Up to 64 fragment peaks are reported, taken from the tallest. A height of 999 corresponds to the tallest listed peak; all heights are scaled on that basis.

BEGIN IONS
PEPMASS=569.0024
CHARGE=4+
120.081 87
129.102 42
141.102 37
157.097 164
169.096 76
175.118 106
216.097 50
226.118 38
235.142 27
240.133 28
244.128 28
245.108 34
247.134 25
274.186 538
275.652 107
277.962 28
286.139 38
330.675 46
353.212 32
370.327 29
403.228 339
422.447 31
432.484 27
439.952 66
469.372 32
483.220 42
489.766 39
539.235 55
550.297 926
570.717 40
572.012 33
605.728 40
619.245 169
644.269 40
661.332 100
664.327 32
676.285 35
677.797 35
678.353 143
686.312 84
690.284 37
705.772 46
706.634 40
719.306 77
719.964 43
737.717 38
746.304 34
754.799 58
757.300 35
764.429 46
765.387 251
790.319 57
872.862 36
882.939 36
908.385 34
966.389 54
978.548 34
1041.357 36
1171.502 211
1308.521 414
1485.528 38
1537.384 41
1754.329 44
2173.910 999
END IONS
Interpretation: no confident match
Neutral mass: 2271.980 Da

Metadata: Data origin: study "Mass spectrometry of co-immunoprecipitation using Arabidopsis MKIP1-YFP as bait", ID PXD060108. Species sampled: Arabidopsis thaliana. Recorded for this sample: strain: Col-0; extract: anti-YFP co-immunoprecipitate. Digestion of the proteins employed trypsin. The mass spectrometer was Q Exactive. The software merged each recognised isotope cluster into one peak at charge 1.